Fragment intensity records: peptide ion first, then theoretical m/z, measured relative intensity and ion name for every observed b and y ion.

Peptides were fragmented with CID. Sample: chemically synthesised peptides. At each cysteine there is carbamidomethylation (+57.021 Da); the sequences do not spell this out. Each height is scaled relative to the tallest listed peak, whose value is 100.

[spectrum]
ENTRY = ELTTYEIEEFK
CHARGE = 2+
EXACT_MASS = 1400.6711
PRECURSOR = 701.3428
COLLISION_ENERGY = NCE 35
m/e, intensity, ion
243.134, 6, b2
294.181, 14, y2
333.179, 1, y5 2+
344.182, 3, b3
423.224, 17, y3
445.229, 2, b4
479.232, 1, y7 2+
529.756, 5, y8 2+
552.266, 57, y4
580.280, 14, y9 2+
608.293, 7, b5
636.822, 1, y10 2+
665.350, 52, y5
737.335, 5, b6
794.393, 100, y6
850.419, 6, b7
957.456, 73, y7
979.462, 5, b8
1058.504, 32, y8
1108.505, 4, b9
1159.552, 41, y9
1255.573, 4, b10
1272.636, 1, y10

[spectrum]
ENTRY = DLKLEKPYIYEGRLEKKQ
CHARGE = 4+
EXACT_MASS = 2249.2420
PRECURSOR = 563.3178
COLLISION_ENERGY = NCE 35
m/e, intensity, ion
178.108, 1, y4 3+
179.110, 1, b3 2+
202.137, 1, y3 2+
229.118, 2, b2
235.652, 1, b4 2+
243.150, 1, b6 3+
266.658, 1, y4 2+
275.171, 3, y2
275.501, 3, b7 3+
300.174, 1, b5 2+
323.200, 1, y5 2+
357.213, 5, b3
364.221, 1, b6 2+
367.550, 1, b9 3+
384.212, 1, y9 3+
401.251, 1, y6 2+
403.266, 3, y3
412.747, 3, b7 2+
421.904, 7, b10 3+
421.907, 7, y10 3+
470.297, 6, b4
476.261, 1, y11 3+
532.309, 2, y4
550.821, 3, b9 2+
551.310, 2, y13 3+
573.654, 1, b14 3+
575.814, 8, y9 2+
594.325, 3, y14 3+
599.340, 9, b5
616.668, 4, b15 3+
632.353, 100, b10 2+
632.356, 100, y10 2+
645.393, 2, y5
659.367, 6, b16 3+
696.874, 10, b11 2+
712.412, 3, y17 3+
713.888, 15, y11 2+
725.385, 1, b12 2+
727.435, 6, b6
762.414, 38, y12 2+
801.494, 1, y6
803.435, 1, b13 2+
824.488, 1, b7
826.462, 5, y13 2+
858.516, 1, y7
890.983, 1, y14 2+
924.499, 1, b15 2+
947.525, 2, y15 2+
987.551, 1, b8
987.558, 1, y8
988.546, 2, b16 2+
1011.573, 1, y16 2+
1052.594, 1, b17 2+
1100.635, 1, b9
1150.621, 1, y9
1263.698, 1, b10
1263.706, 1, y10
1392.741, 1, b11
1426.769, 1, y11
1523.822, 1, y12

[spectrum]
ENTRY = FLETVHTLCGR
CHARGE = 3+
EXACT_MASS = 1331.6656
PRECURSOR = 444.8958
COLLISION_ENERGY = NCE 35
m/e, intensity, ion
175.119, 2, y1
196.589, 1, y3 2+
232.140, 3, y2
253.131, 1, y4 2+
261.160, 100, b2
303.655, 3, y5 2+
364.192, 10, b6 2+
372.185, 22, y6 2+
390.202, 12, b3
392.171, 10, y3
414.716, 5, b7 2+
421.719, 12, y7 2+
471.258, 3, b8 2+
472.243, 44, y8 2+
491.250, 3, b4
505.255, 7, y4
551.273, 2, b9 2+
579.784, 1, b10 2+
590.318, 1, b5
593.306, 70, y10 2+
606.303, 13, y5
727.377, 1, b6
743.362, 5, y6
828.425, 1, b7
842.430, 1, y7
941.509, 1, b8
943.478, 1, y8
1072.520, 1, y9

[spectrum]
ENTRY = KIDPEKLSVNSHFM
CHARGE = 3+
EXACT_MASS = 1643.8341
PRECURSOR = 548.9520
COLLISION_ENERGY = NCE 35
m/e, intensity, ion
179.110, 1, b3 2+
242.186, 3, b2
261.112, 1, y4 2+
292.158, 1, b5 2+
297.127, 15, y2
318.134, 1, y5 2+
356.205, 1, b6 2+
357.213, 35, b3
367.668, 2, y6 2+
411.184, 1, y7 2+
412.747, 8, b7 2+
434.186, 5, y3
454.266, 1, b4
456.263, 5, b8 2+
467.726, 5, y8 2+
505.798, 33, b9 2+
521.218, 8, y4
531.774, 13, y9 2+
583.309, 10, b5
596.295, 3, y10 2+
635.261, 21, y5
644.821, 83, y11 2+
674.865, 100, b12 2+
702.335, 68, y12 2+
711.404, 15, b6
734.329, 14, y6
748.399, 22, b13 2+
758.877, 86, y13 2+
821.361, 26, y7
824.488, 2, b7
911.520, 1, b8
934.445, 9, y8
1010.588, 1, b9
1062.540, 2, y9
1124.631, 1, b10
1191.583, 1, y10
1211.663, 1, b11
1288.635, 1, y11

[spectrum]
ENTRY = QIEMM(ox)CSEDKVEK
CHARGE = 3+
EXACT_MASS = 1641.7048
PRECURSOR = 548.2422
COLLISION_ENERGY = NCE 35
m/e, intensity, ion
188.116, 2, y3 2+
242.150, 2, b2
252.163, 8, y4 2+
276.155, 3, y2
309.676, 3, y5 2+
371.193, 4, b3
374.198, 3, y6 2+
375.224, 3, y3
417.714, 4, y7 2+
497.729, 43, y8 2+
502.233, 3, b4
503.319, 3, y4
571.247, 57, y9 2+
618.346, 3, y5
634.751, 1, b10 2+
636.767, 100, y10 2+
649.268, 2, b5
684.286, 6, b11 2+
701.288, 80, y11 2+
747.388, 3, y6
748.807, 6, b12 2+
757.830, 5, y12 2+
809.299, 1, b6
834.420, 1, y7
896.331, 1, b7
994.451, 1, y8
1141.486, 1, y9
1272.527, 1, y10

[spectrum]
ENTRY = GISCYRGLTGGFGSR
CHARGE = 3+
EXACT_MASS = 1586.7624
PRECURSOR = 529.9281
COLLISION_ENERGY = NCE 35
m/e, intensity, ion
171.113, 4, b2
175.119, 2, y1
233.624, 1, y4 2+
258.145, 2, b3
262.135, 1, y5 2+
262.151, 1, y2
290.646, 1, y6 2+
319.172, 6, y3
341.169, 8, y7 2+
369.174, 2, b6 2+
397.684, 2, b7 2+
397.711, 2, y8 2+
418.175, 2, b4
426.222, 1, y9 2+
454.226, 12, b8 2+
466.241, 7, y4
504.273, 21, y10 2+
504.750, 21, b9 2+
523.262, 21, y5
561.772, 5, b11 2+
580.284, 17, y6
581.239, 6, b5
585.804, 7, y11 2+
635.306, 7, b12 2+
663.817, 8, b13 2+
665.820, 8, y12 2+
681.331, 20, y7
707.333, 2, b14 2+
709.336, 100, y13 2+
737.340, 5, b6
794.361, 2, b7
794.416, 2, y8
851.437, 2, y9
907.445, 5, b8
1008.493, 1, b9
1122.536, 1, b11

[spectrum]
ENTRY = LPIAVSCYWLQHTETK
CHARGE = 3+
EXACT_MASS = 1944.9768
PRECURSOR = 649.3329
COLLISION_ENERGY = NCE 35
m/e, intensity, ion
211.144, 6, b2
239.629, 1, y4 2+
248.160, 7, y2
308.158, 1, y5 2+
324.228, 4, b3
372.188, 1, y6 2+
377.203, 1, y3
395.265, 5, b4
428.730, 2, y7 2+
478.251, 5, y4
494.334, 8, b5
521.769, 2, y8 2+
581.366, 1, b6
603.301, 4, y9 2+
615.310, 7, y5
683.316, 6, y10 2+
726.832, 40, y11 2+
734.874, 2, b12 2+
741.396, 1, b7
743.368, 8, y6
776.367, 48, y12 2+
785.398, 2, b13 2+
811.885, 98, y13 2+
849.919, 20, b14 2+
856.452, 6, y7
868.427, 100, y14 2+
900.443, 2, b15 2+
904.460, 4, b8
916.954, 29, y15 2+
1042.532, 3, y8
1090.539, 3, b9
1203.623, 1, b10
1205.595, 2, y9
1331.682, 1, b11
1365.626, 1, y10
1452.658, 1, y11
1551.726, 1, y12

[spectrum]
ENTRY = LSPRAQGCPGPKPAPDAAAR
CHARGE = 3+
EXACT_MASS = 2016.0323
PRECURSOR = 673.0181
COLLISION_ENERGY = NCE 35
m/e, intensity, ion
201.123, 1, b2
227.642, 2, b4 2+
246.156, 1, y2
252.132, 1, y5 2+
263.161, 1, b5 2+
298.176, 1, b3
300.659, 2, y6 2+
317.193, 1, y3
327.190, 1, b6 2+
336.177, 1, y7 2+
384.704, 1, y8 2+
388.230, 45, y4
435.716, 1, b8 2+
454.277, 3, b4
484.243, 1, b9 2+
497.277, 3, y10 2+
503.257, 2, y5
512.753, 2, b10 2+
525.314, 7, b5
525.788, 7, y11 2+
561.280, 2, b11 2+
574.315, 22, y12 2+
600.310, 22, y6
625.327, 9, b12 2+
653.373, 10, b6
654.330, 6, y13 2+
682.841, 2, y14 2+
709.372, 2, b14 2+
710.394, 4, b7
746.870, 1, y15 2+
768.400, 100, y8
782.388, 7, y16 2+
815.412, 49, b16 2+
850.930, 3, b17 2+
860.439, 1, y17 2+
870.425, 29, b8
886.449, 3, b18 2+
896.495, 4, y9
908.965, 3, y18 2+
921.968, 7, b19 2+
952.481, 1, y19 2+
967.478, 1, b9
993.548, 5, y10
1024.499, 21, b10
1050.569, 3, y11
1121.552, 1, b11
1147.622, 1, y12
1249.647, 4, b12
1307.652, 1, y13
1346.700, 1, b13
1417.737, 1, b14

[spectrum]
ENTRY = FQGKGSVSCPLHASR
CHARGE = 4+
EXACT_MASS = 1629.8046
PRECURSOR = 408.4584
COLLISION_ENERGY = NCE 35
m/e, intensity, ion
157.421, 2, y4 3+
167.098, 1, y3 2+
175.119, 5, y1
195.115, 1, y5 3+
227.466, 3, y6 3+
231.129, 3, b4 2+
235.627, 20, y4 2+
262.151, 5, y2
276.134, 67, b2
280.810, 4, y7 3+
292.169, 2, y5 2+
303.156, 9, b6 2+
309.820, 24, y8 3+
333.156, 28, b3
333.188, 28, y3
340.696, 32, y6 2+
342.843, 8, y9 3+
352.690, 17, b7 2+
371.854, 6, y10 3+
396.206, 13, b8 2+
420.711, 20, y7 2+
433.549, 12, b12 3+
433.559, 12, y12 3+
457.228, 2, b13 3+
461.251, 6, b4
464.227, 100, y8 2+
470.247, 38, y4
476.221, 11, b9 2+
486.238, 3, b14 3+
513.761, 27, y9 2+
518.272, 5, b5
524.748, 4, b10 2+
557.277, 9, y10 2+
581.290, 2, b11 2+
583.331, 3, y5
585.788, 67, y11 2+
605.304, 8, b6
649.819, 1, b12 2+
649.835, 1, y12 2+
678.346, 1, y13 2+
680.384, 26, y6
685.338, 1, b13 2+
704.373, 7, b7
742.375, 1, y14 2+
791.405, 1, b8
840.414, 1, y7
927.447, 1, y8
951.435, 1, b9
1026.515, 1, y9

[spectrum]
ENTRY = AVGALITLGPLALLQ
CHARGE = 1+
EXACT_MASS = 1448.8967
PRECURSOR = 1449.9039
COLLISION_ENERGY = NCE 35
m/e, intensity, ion
525.340, 2, b6
557.366, 1, y5
626.387, 2, b7
654.419, 14, y6
711.440, 46, y7
739.471, 10, b8
796.493, 11, b9
824.524, 15, y8
893.545, 2, b10
925.572, 26, y9
1006.630, 16, b11
1038.656, 9, y10
1077.667, 61, b12
1151.740, 5, y11
1190.751, 100, b13
1222.777, 2, y12
1279.798, 12, y13
1303.835, 87, b14
1378.867, 1, y14

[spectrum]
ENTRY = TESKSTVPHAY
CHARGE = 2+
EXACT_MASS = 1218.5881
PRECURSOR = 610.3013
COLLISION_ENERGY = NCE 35
m/e, intensity, ion
182.081, 1, y1
231.098, 13, b2
253.118, 6, y2
267.132, 1, b5 2+
318.130, 4, b3
344.177, 1, y6 2+
367.190, 1, b7 2+
387.693, 1, y7 2+
390.177, 7, y3
446.225, 5, b4
451.740, 5, y8 2+
484.246, 78, b9 2+
487.230, 100, y4
495.256, 81, y9 2+
519.764, 78, b10 2+
533.257, 6, b5
559.777, 2, y10 2+
586.298, 12, y5
634.304, 5, b6
687.346, 11, y6
733.373, 80, b7
774.378, 32, y7
830.425, 6, b8
902.473, 6, y8
967.484, 11, b9
989.505, 18, y9
1038.521, 1, b10
1118.548, 1, y10